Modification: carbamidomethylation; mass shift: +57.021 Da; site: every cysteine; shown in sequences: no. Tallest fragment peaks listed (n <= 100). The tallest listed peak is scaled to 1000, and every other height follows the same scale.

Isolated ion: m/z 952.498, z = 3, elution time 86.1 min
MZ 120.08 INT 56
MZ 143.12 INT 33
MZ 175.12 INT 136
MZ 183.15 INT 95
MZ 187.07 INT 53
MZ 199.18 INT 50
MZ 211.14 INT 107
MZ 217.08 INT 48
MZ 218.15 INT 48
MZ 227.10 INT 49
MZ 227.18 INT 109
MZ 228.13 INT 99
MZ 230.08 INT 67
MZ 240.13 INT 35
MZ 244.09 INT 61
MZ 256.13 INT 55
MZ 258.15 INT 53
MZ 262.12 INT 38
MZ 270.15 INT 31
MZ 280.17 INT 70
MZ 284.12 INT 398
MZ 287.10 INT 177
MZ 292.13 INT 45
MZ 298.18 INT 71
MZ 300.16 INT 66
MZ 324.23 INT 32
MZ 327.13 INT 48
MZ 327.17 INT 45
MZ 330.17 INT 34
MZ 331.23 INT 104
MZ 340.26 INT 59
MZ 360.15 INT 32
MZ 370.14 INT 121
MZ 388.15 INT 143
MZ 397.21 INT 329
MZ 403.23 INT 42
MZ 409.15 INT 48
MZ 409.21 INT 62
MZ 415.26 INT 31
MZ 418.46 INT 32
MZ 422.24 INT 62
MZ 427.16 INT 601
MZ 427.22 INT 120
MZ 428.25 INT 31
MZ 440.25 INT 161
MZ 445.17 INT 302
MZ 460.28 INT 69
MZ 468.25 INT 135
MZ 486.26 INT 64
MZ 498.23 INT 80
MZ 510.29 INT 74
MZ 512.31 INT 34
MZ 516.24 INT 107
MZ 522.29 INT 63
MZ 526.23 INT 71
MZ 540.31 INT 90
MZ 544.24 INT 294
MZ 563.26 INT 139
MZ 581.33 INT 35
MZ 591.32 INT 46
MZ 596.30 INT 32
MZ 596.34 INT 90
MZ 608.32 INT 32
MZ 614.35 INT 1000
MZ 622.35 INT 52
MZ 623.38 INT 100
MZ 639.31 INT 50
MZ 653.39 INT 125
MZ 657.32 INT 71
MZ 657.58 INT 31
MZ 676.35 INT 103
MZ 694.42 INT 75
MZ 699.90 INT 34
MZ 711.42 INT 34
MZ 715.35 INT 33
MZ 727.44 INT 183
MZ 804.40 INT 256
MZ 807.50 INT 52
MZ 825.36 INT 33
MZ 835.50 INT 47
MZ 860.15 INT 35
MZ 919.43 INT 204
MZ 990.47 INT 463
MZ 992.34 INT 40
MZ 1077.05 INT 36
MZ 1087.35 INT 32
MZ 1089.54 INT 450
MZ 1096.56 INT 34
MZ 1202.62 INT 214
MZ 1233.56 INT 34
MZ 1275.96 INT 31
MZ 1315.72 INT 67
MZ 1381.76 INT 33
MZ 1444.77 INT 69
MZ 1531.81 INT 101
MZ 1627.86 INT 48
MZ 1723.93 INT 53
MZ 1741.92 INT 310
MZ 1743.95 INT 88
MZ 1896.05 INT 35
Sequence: [Carbamyl]-GEGTGVLGSLSLPLSELLVADQLCLDR, probability 99%
Chemical formula: C122H207N33O43S | Source protein: Extended synaptotagmin-1 (ESYT1, Q9BSJ8) | Protein positions: 867-893 | Organism: Homo sapiens
Matched peaks: 175.12 -> y1, 403.23 -> y3, 563.26 -> y4, 676.35 -> y5, 804.40 -> y6, 919.43 -> y7, 990.47 -> y8, 1089.54 -> y9, 1202.62 -> y10, 1741.92 -> y15, 230.08 -> b2, 287.10 -> b3, 388.15 -> b4, 445.17 -> b5, 544.24 -> b6, 657.32 -> b7, 370.14 -> b4-H2O, 427.16 -> b5-H2O, 526.23 -> b6-H2O, 639.31 -> b7-H2O, 1096.56 -> b12-H2O, 360.15 -> a4, 516.24 -> a6, 183.15 -> internal LP-CO, 187.07 -> internal EG, 199.18 -> internal LL-CO, 211.14 -> internal LP, 217.08 -> internal SE, 227.18 -> internal LL, 240.13 -> internal TGV-H2O, 244.09 -> internal DQ, 258.15 -> internal TGV, 280.17 -> internal SLP-H2O, 298.18 -> internal SLP, 324.23 -> internal LPL, 330.17 -> internal LSE, 427.22 -> internal PLSE, 540.31 -> internal PLSEL, 653.39 -> internal PLSELL

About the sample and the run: Taxonomy: Homo sapiens. Sample conditions: clinical group: histologically normal; time: adult; material: monocytes; extract: basic reversed-phase peptide fractionation; method: basic reversed-phase fractionation, LTQ Orbitrap Elite; fraction: 02. Digested with trypsin. Ion dissociation was performed by HCD.